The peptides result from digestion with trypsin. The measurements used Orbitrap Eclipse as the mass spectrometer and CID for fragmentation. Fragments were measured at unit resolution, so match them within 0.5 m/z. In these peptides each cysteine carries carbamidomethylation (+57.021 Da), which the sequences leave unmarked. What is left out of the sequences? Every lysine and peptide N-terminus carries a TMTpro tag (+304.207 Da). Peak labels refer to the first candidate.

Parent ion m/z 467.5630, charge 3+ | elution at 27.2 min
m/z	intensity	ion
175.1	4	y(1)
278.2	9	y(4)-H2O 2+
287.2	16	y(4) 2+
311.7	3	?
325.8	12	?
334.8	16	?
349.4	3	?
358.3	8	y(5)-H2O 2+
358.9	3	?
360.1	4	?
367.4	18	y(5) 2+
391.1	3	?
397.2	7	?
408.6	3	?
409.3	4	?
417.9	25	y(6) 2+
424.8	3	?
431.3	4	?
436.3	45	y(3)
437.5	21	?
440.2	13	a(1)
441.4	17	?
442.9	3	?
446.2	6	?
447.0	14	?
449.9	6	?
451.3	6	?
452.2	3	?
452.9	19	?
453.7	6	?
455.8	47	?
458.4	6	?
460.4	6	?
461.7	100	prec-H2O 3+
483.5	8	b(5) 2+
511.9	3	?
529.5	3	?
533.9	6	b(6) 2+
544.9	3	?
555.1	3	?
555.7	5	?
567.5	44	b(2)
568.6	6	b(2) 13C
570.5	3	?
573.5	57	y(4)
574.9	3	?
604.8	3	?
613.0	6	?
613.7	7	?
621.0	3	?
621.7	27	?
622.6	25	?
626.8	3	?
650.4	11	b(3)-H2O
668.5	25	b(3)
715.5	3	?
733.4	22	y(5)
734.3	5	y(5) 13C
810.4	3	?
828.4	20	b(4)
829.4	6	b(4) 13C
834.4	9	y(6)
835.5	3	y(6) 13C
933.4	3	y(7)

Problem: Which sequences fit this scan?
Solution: YVTCHTCR
Probability: 0.99

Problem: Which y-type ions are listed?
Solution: y1, y3, y4, y5, y6 and y7.